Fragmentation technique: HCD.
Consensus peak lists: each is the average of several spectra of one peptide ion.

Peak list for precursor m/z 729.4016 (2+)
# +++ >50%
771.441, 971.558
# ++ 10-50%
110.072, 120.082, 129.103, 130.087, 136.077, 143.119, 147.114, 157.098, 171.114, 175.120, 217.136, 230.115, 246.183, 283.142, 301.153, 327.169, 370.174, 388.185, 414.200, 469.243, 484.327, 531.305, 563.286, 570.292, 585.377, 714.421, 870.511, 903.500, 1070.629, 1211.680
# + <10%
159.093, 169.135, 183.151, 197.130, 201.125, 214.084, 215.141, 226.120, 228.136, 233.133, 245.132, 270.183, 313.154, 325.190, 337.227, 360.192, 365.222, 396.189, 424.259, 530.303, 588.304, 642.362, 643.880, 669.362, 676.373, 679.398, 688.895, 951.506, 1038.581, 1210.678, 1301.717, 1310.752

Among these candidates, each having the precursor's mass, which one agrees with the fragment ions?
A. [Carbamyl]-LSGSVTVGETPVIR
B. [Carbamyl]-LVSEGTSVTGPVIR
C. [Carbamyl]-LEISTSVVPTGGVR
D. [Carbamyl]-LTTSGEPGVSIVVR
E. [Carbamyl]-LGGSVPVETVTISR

[Carbamyl]-LSGSVTVGETPVIR, labeled A.

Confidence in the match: 0.99
Marked peaks:
175.120,y1
484.327,y4
585.377,y5
714.421,y6
771.441,y7
870.511,y8
971.558,y9
1070.629,y10
1301.717,y13
157.098,b1
301.153,b3
388.185,b4
588.304,b6
642.362,y13-H2O++
226.120,b2-H2O
283.142,b3-H2O
370.174,b4-H2O
469.243,b5-H2O
570.292,b6-H2O
669.362,b7-H2O
129.103,a1
360.192,a4
169.135,internal-PV-CO
197.130,internal-PV
201.125,internal-VT